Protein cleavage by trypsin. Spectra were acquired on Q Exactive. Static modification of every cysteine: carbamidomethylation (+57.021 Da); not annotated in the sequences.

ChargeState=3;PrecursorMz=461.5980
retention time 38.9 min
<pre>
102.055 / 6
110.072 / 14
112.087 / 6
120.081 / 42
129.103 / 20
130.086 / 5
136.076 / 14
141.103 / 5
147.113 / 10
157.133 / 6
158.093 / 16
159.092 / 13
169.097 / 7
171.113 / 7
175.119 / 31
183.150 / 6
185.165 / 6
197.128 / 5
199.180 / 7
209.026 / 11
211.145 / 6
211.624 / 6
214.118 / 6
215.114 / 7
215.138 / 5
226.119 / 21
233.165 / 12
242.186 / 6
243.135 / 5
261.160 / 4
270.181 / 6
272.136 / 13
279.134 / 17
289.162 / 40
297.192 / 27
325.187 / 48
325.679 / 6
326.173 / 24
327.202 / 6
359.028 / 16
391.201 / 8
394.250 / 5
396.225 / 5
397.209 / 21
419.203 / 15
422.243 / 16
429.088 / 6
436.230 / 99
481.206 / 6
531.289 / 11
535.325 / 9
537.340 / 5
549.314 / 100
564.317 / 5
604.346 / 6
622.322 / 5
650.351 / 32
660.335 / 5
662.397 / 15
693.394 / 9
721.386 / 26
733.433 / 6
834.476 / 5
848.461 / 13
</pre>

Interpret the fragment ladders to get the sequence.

Precursor record: m/z 461.5980 | charge 3+ | neutral mass 1381.772 Da.

From the C-terminus, the y series, with water plus one proton (19.018) as its origin:
y1 175.119: +156.101 = R
y(n) 289.162: +114.043 = possibly N, or G + G
y(n) 436.230: +147.068 = F
y(n) 549.314: +113.084 = L/I
y(n) 662.397: +113.083 = L/I
y(n) 733.433: +71.036 = A
y(n) 848.461: +115.028 = D
Mass difference, last y ion to MH+: 534.32 = an unread stretch

With a proton (1.007) as the starting point, the b ladder from the N-terminus reads:
b2 169.097: +168.090 = tentatively A + P, order unknown
b3 226.119: +57.022 = G
b4 325.187: +99.068 = V
b5 422.243: +97.056 = P
b6 535.325: +113.082 = L/I
b7 650.351: +115.026 = D
b8 721.386: +71.035 = A
b9 834.476: +113.090 = L/I

Together the steps give {168.090}GVPLDALLF{114.043}R, with each open stretch written as its mass. Leu and Ile weigh the same, so both are written L.

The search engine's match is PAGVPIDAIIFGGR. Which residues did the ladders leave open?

- PA: calculated 168.090, observed 168.090
- GG: calculated 114.043, observed 114.043
Total: 1381.772 Da calculated, 1381.772 Da from the precursor.

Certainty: 99%
Matched peaks:
- Imm-R-NH3, 112.087
- Imm-F, 120.081
- a2, 141.103
- y1-NH3, 158.093
- b2, 169.097
- y1, 175.119
- int. PI-CO, 183.150
- int. VP, 197.128
- int. PI, 211.145
- y2-NH3, 215.114
- b3, 226.119
- int. IF-CO, 233.165
- int. IF, 261.160
- y3-NH3, 272.136
- y3, 289.162
- a4, 297.192
- b4, 325.187
- int. PID, 326.173
- int. PIDA, 397.209
- y4-NH3, 419.203
- b5, 422.243
- y4, 436.230
- b6, 535.325
- y5, 549.314
- b7, 650.351
- y6, 662.397
- a8, 693.394
- b8, 721.386
- y7, 733.433
- b9, 834.476
- y8, 848.461